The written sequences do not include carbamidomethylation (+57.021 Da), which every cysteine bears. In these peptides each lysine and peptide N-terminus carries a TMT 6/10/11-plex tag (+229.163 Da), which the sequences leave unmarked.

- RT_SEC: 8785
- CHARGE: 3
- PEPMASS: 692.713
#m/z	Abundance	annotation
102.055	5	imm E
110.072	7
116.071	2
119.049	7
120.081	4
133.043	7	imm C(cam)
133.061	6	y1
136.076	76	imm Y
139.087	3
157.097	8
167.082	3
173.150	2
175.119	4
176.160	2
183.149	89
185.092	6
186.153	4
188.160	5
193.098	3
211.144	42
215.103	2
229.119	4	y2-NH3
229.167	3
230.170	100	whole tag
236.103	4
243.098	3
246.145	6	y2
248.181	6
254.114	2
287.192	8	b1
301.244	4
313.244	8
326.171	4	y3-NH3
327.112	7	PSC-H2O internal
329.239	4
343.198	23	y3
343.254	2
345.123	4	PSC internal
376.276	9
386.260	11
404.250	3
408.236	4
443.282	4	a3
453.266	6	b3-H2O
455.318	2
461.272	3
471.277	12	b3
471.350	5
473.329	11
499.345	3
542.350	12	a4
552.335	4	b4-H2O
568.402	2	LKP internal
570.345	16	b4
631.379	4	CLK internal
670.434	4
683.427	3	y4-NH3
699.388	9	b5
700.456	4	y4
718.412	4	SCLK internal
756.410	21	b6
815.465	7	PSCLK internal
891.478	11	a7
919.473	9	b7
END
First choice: GPSVEGYPSCLKPIN
Estimated probability: 99%
Chemical formula: C87[13C]8H152N20[15N]2O27S
Calculated monoisotopic mass: 2075.1127 Da
Explained intensity: 57%
Bond coverage: 10 of 14
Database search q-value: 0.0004
From protein: Uncharacterized protein (EHUX00137_LOCUS42486, R1C5H6)
Protein positions: 218-232
Taxon: Emiliania huxleyi
Stretches of unproven order: P2-S3, P8-L11

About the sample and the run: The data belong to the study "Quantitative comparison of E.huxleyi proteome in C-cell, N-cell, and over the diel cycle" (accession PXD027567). Organism of origin: Emiliania huxleyi. Enzyme: trypsin. Note that the data were acquired on Q Exactive HF with HCD fragmentation.